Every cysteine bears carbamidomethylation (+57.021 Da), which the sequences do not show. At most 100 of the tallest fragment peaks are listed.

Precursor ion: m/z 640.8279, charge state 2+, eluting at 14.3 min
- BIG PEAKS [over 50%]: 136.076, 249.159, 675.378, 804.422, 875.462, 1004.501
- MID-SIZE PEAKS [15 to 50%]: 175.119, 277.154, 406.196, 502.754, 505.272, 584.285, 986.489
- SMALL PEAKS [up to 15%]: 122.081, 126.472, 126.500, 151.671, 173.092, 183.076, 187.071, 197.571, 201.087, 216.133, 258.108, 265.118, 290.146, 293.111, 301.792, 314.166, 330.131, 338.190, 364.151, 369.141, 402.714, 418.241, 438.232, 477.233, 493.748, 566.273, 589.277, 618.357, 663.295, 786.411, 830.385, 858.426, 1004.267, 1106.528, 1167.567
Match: LYEAEGISKDR
Reliability: high
Modifications: none | Chemical formula: C55H89N15O20 | Precursor error: +0.3 ppm | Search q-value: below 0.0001 | Observed mass: 1279.641 Da | Order not shown by the fragments: none
Peak assignments: 136.076 (imm Y) | 173.092 (int EA-28) | 175.119 (y1) | 183.076 (int EA-18) | 187.071 (int EG) | 201.087 (int EA) | 216.133 (int SK) | 249.159 (a2) | 258.108 (int AEG) | 265.118 (int YE-28) | 277.154 (b2) | 290.146 (y2) | 293.111 (int YE) | 330.131 (int EAE) | 338.190 (y6(2+)) | 364.151 (int YEA) | 402.714 (y7(2+)) | 406.196 (b3) | 418.241 (y3) | 438.232 (y8(2+)) | 477.233 (b4) | 493.748 (y9-18(2+)) | 502.754 (y9(2+)) | 505.272 (y4) | 584.285 (y10(2+)) | 618.357 (y5) | 663.295 (b6) | 675.378 (y6) | 786.411 (y7-18) | 804.422 (y7) | 858.426 (y8-17) | 875.462 (y8) | 986.489 (y9-18) | 1004.501 (y9) | 1106.528 (b10) | 1167.567 (y10)

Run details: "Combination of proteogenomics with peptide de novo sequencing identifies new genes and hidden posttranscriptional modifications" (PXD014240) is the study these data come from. The biological material was derived from Sordaria macrospora. Conditions of this sample: strain: R19027 (wild type); genotype: wild type; genome: PRJNA391581; material: mycelium; time: 7 days; medium: BMM liquid medium; method: trypsin digestion, pH 8. The sample was digested using trypsin.